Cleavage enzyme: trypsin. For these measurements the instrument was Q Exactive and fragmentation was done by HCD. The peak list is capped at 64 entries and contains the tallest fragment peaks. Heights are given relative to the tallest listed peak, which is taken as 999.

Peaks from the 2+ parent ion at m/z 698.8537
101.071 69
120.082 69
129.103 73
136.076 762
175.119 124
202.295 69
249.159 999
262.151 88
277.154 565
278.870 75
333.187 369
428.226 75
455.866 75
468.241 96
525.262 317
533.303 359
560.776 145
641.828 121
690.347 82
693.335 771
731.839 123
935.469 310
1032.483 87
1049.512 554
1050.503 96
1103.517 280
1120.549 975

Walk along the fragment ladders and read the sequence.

The precursor, m/z 698.8537 with charge state 2+, has neutral mass 1395.693 Da.

y series, read from the C-terminus, beginning at water plus a proton (19.018):
y1 175.119: +156.101 = R
y2 262.151: +87.032 = S
y3 333.187: +71.036 = A
y5 533.303: +200.116 = a mass that would fit L/I + S, or T + V
y6 693.335: +160.032 = C(+57.02)
y ion 935.469: +242.134 = a mass that would fit E + L/I, or K + N
y ion 1049.512: +114.043 = N
y ion 1120.549: +71.037 = A
Spacing between the final y ion and MH+: 276.15 = a mass that would fit L/I + Y

These singly charged ions give only part of the sequence: [gap 276.15]AN[gap 242.134]C[+57.0215][gap 200.116]ASR.

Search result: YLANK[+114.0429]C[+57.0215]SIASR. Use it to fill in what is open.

276.15 = YL (calculated 276.147)
242.134 = K[+114.0429] (calculated 242.138)
200.116 = SI (calculated 200.116)
Its calculated mass is 1395.693 Da, and the precursor gives 1395.693.

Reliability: 99%
Annotation: 249.159 is a(2) | 1120.549 is y(9) | 693.335 is y(6) | 136.076 is immonium Y | 277.154 is b(2) | 1049.512 is y(8) | 333.187 is y(3) | 533.303 is y(5) | 525.262 is y(8)++ | 935.469 is y(7) | 1103.517 is y(9)-NH3 | 560.776 is y(9)++ | 175.119 is y(1) | 468.241 is y(7)++ | 262.151 is y(2) | 1032.483 is y(8)-NH3 | 690.347 is prec-NH3++ | 428.226 is internal ANK[+114.0429]